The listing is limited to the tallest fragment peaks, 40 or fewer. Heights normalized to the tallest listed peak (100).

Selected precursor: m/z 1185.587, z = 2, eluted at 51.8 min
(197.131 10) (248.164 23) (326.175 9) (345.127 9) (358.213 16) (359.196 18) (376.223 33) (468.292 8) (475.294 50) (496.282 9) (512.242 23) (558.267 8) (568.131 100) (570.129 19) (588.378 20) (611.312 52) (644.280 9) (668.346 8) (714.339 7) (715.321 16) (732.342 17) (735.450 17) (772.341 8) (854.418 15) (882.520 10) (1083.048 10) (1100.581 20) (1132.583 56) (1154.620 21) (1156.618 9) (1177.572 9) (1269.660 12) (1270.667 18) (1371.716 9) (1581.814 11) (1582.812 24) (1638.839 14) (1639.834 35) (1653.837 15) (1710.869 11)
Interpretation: GALSM[+15.9949]ANAGPNTN[+0.9840]GSQFFIVQTK
Probability correct: 0.90
Mods: oxidation on M5 and deamidation on N13
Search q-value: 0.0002
Precursor neutral mass: 2369.159 Da
Assignments:
(197.131 10) [?] (248.164 23) [y2] (326.175 9) [?] (345.127 9) [?] (358.213 16) [y3-H2O] (359.196 18) [y3-NH3] (376.223 33) [y3] (468.292 8) [?] (475.294 50) [y4] (496.282 9) [?] (512.242 23) [?] (558.267 8) [?] (568.131 100) [?] (570.129 19) [?] (588.378 20) [y5] (611.312 52) [?] (644.280 9) [b7-NH3] (668.346 8) [b8-CH4SO] (714.339 7) [b8-H2O] (715.321 16) [b8-NH3] (732.342 17) [b8] (735.450 17) [y6] (772.341 8) [b9-NH3] (854.418 15) [?] (882.520 10) [y7] (1083.048 10) [?] (1100.581 20) [?] (1132.583 56) [?] (1154.620 21) [?] (1156.618 9) [?] (1177.572 9) [?] (1269.660 12) [y11] (1270.667 18) [y11 M+1] (1371.716 9) [?] (1581.814 11) [y14] (1582.812 24) [?] (1638.839 14) [y15] (1639.834 35) [?] (1653.837 15) [?] (1710.869 11) [?]

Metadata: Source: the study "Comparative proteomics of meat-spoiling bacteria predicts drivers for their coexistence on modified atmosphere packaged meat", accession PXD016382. Sample details: material: bacterial cells; medium: meat simulation medium; time: exponential growth phase. The enzyme used for digestion was trypsin. Tandem mass spectra were obtained on Q Exactive HF-X by means of HCD fragmentation.